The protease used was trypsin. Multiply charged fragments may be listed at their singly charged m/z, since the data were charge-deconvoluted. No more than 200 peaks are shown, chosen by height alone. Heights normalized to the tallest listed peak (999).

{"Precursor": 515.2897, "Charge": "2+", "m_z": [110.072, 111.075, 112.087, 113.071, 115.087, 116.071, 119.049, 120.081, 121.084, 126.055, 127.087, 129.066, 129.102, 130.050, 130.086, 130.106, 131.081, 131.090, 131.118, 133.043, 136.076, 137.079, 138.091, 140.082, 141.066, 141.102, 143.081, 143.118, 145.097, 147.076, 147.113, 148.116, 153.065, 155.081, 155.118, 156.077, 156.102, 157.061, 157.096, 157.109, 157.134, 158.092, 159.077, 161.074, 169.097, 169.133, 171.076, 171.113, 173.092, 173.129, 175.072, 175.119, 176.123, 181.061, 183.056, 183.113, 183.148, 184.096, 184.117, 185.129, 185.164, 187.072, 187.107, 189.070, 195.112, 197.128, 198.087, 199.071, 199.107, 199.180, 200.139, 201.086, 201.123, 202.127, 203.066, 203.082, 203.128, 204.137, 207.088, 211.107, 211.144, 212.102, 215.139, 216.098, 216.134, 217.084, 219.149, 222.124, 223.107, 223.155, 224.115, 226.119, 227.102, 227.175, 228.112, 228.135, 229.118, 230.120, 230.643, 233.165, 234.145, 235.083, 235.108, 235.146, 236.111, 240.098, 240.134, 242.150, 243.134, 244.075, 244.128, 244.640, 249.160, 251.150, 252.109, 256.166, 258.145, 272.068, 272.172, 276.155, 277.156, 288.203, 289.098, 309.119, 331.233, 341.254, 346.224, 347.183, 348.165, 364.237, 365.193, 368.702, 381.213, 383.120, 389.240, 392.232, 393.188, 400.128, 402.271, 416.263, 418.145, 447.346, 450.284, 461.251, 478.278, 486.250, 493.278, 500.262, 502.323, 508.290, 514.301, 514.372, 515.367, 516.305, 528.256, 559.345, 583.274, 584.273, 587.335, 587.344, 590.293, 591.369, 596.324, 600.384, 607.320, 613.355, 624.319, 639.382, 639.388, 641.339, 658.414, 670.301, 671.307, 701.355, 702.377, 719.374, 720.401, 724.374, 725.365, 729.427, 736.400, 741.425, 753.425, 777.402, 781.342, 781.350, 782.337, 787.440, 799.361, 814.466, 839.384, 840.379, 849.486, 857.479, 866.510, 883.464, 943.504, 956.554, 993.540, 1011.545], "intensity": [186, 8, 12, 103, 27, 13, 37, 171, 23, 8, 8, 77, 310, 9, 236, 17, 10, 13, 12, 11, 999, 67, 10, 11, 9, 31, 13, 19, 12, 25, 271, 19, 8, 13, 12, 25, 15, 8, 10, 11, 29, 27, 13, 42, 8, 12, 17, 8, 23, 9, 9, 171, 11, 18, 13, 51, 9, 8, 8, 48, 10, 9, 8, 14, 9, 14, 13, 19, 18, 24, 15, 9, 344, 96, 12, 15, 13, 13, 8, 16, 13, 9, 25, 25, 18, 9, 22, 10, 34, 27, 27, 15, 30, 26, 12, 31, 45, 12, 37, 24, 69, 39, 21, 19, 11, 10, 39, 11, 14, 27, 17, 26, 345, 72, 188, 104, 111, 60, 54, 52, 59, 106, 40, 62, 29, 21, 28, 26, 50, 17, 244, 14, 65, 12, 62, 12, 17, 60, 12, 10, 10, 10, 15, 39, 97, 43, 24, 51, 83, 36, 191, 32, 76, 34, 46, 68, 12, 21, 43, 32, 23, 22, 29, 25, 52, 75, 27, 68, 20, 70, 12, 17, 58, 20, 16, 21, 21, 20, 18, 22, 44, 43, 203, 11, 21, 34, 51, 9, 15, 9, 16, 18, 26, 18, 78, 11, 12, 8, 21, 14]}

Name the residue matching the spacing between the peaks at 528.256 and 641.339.
The interval measures 113.083 and matches leucine or isoleucine (L/I), residue mass 113.084.

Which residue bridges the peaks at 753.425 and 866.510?
They sit 113.085 apart, and that matches leucine or isoleucine (L/I) (residue mass 113.084).

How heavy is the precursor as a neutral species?
The value is 1028.565 Da, the product of (m/z − 1.00728) and 2.

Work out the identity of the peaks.
| m/z | ion |
|---|---|
| 110.072 | Imm-H |
| 111.075 | Imm-H iso1 |
| 129.102 | y1-H2O |
| 130.086 | y1-NH3 |
| 130.106 | y1-H2O iso1 |
| 131.090 | y1-NH3 iso1 |
| 136.076 | Imm-Y |
| 137.079 | Imm-Y iso1 |
| 147.113 | y1 |
| 148.116 | y1 iso1 |
| 199.180 | internal-LL-CO |
| 200.139 | internal-LN-CO |
| 215.139 | internal-LE-CO |
| 223.155 | internal-HL-CO |
| 224.115 | internal-NH-CO |
| 227.175 | internal-LL |
| 228.135 | internal-LN |
| 243.134 | internal-LE |
| 249.160 | a2 |
| 251.150 | internal-HL |
| 252.109 | internal-NH |
| 258.145 | y2-H2O |
| 276.155 | y2 |
| 277.156 | b2 |
| 364.237 | internal-HLL |
| 365.193 | internal-LNH |
| 368.702 | y6-NH3 2+ |
| 389.240 | y3 |
| 478.278 | internal-LNHL |
| 493.278 | internal-HLLE |
| 500.262 | a4 |
| 502.323 | y4 |
| 528.256 | b4 |
| 624.319 | b5-NH3 |
| 639.382 | y5 |
| 641.339 | b5 |
| 753.425 | y6 |
| 849.486 | y7-NH3 |
| 866.510 | y7 |
| 883.464 | b7 |

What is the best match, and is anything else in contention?
1. YLNHLLEK, very high